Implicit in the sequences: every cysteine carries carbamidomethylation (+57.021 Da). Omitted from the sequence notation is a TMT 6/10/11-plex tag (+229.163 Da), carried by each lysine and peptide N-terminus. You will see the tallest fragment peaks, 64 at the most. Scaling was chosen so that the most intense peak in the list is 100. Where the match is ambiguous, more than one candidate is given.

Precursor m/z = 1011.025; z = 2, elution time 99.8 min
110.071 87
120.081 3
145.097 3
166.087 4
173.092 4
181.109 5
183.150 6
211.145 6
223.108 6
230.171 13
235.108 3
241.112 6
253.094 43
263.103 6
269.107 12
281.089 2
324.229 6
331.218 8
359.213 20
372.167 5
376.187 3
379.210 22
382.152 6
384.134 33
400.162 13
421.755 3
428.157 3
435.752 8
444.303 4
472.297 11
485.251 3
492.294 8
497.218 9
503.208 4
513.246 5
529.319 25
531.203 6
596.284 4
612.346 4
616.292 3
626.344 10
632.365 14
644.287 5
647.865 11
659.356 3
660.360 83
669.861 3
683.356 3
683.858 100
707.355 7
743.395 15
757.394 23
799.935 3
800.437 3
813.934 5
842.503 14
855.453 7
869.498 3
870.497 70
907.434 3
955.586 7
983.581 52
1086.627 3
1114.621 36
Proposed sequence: ELGMPIIMHDFLTAGF - 0.99
Modified residues: only the fixed ones
Elemental formula: C91[13C]4H146N19[15N]O24S2
Monoisotopic mass: 2020.0365 Da
Protein's organism: Synechococcus elongatus
Measured neutral mass: 2020.035 Da
Residues the ladder does not order: P5-I6, F11-L12, T13-A14
Explained peaks:
m/z 683.86: b10^2
m/z 110.07: H immonium
m/z 660.36: b4
m/z 870.50: b6
m/z 983.58: b7
m/z 253.09: int(HD)
m/z 1114.62: b8
m/z 384.13: int(MHD)
m/z 529.32: b3
m/z 359.21: b1
m/z 842.50: a6
m/z 632.37: a4
m/z 400.16: int(HDF)
m/z 230.17: tag ion
m/z 269.11: int(MH)
m/z 472.30: b2
m/z 626.34: b9^2
m/z 497.22: int(IMHD)
m/z 331.22: a1
m/z 855.45: b13-18^2
m/z 707.36: int(PIIMHD)
m/z 955.59: a7
m/z 183.15: int(PI-28)
m/z 223.11: y2
m/z 531.20: int(MHDF)
m/z 211.15: int(PI)
m/z 324.23: int(PII)
m/z 263.10: int(DF)
m/z 241.11: int(MH-28)
m/z 513.25: int(HDFL)
m/z 813.93: b12^2
m/z 444.30: a2
m/z 166.09: y1
m/z 173.09: int(TA)
m/z 120.08: F immonium
m/z 235.11: int(DF-28)
m/z 145.10: int(TA-28)
m/z 1086.63: a8
m/z 376.19: int(DFL)
m/z 907.43: y8

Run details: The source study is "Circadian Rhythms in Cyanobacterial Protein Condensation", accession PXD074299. The sample originates from Synechococcus elongatus PCC 7942 = FACHB-805. Conditions of this sample: strain: PCC 7942; time: dawn; extract: soluble supernatant fraction. Digested with trypsin. Note that the data were acquired on Orbitrap Fusion Lumos with HCD fragmentation.